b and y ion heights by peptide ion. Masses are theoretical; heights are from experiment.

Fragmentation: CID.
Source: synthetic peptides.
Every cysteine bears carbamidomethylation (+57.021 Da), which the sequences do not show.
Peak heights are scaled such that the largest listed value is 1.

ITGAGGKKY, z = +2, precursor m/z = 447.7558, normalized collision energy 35
182.081:0.194 "y1+"
215.139:0.179 "b2+"
272.160:0.030 "b3+"
293.171:0.030 "b7++"
310.176:0.104 "y2+"
340.690:0.328 "y7++"
343.198:0.060 "b4+"
357.219:0.209 "b8++"
391.214:0.776 "y8++"
400.219:0.030 "b5+"
438.271:1.000 "y3+"
457.241:0.015 "b6+"
495.293:0.045 "y4+"
552.314:0.179 "y5+"
585.336:0.060 "b7+"
623.351:0.060 "y6+"
680.373:0.672 "y7+"
713.430:0.194 "b8+"
781.420:0.179 "y8+"

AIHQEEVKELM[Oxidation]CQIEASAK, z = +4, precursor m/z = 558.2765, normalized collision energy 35
218.150:0.010 "y2+"
253.134:0.010 "y5++"
290.148:0.020 "b5++"
305.182:0.040 "y3+"
309.676:0.070 "y6++"
322.187:0.020 "b3+"
354.669:0.040 "b6++"
355.517:0.020 "b9+++"
373.706:0.030 "y7++"
376.219:0.150 "y4+"
393.212:0.020 "b10+++"
404.203:0.080 "b7++"
442.224:0.600 "b11+++"
453.721:0.250 "y8++"
468.251:0.050 "b8++"
495.567:0.300 "b12+++"
505.262:0.910 "y5+"
508.258:0.180 "y13+++"
527.239:0.050 "y9++"
532.772:0.100 "b9++"
538.253:0.910 "b13+++"
575.948:0.130 "b14+++"
579.289:0.020 "b5+"
589.314:0.200 "b10++"
594.287:0.010 "y15+++"
618.346:0.740 "y6+"
618.962:0.330 "b15+++"
642.641:0.030 "b16+++"
648.302:0.010 "y11++"
662.832:1.000 "b11++"
671.652:0.040 "b17+++"
682.659:0.060 "y17+++"
695.331:0.030 "b18+++"
708.331:0.080 "b6+"
712.350:0.030 "y12++"
742.847:0.160 "b12++"
746.404:0.110 "y7+"
761.884:0.050 "y13++"
807.400:0.890 "b7+"
863.419:0.100 "b14++"
890.926:0.020 "y15++"
906.435:0.080 "y8+"
927.940:0.030 "b15++"

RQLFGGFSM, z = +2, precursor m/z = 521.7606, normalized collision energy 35
150.058:0.056 "y1+"
237.090:0.517 "y2+"
285.167:0.045 "b2+"
384.159:0.067 "y3+"
398.251:0.259 "b3+"
403.719:0.090 "b7++"
441.180:0.034 "y4+"
447.235:0.438 "b8++"
498.202:0.236 "y5+"
545.319:0.348 "b4+"
602.341:0.090 "b5+"
645.270:0.202 "y6+"
659.362:0.146 "b6+"
758.354:0.045 "y7+"
806.431:1.000 "b7+"
893.463:0.584 "b8+"

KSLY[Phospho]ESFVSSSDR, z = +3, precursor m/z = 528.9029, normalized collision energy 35
175.119:0.040 "y1+"
216.134:0.030 "b2+"
276.125:0.110 "y5++"
286.628:0.020 "b4++"
290.146:0.030 "y2+"
325.659:0.150 "y6++"
329.218:0.040 "b3+"
351.149:0.020 "b5++"
377.178:0.180 "y3+"
394.665:0.020 "b6++"
399.193:0.040 "y7++"
442.709:0.020 "y8++"
464.210:0.300 "y4+"
468.199:0.130 "b7++"
507.230:0.090 "y9++"
517.733:1.000 "b8++"
551.242:0.930 "y5+"
561.249:0.210 "b9++"
572.248:0.020 "b4+"
604.765:0.040 "b10++"
628.745:0.020 "y10++"
648.281:0.030 "b11++"
650.310:0.170 "y6+"
685.287:0.020 "y11++"
701.291:0.030 "b5+"
705.795:0.020 "b12++"
728.803:0.020 "y12++"
788.323:0.050 "b6+"
797.379:0.010 "y7+"
935.391:0.320 "b7+"
1034.459:0.070 "b8+"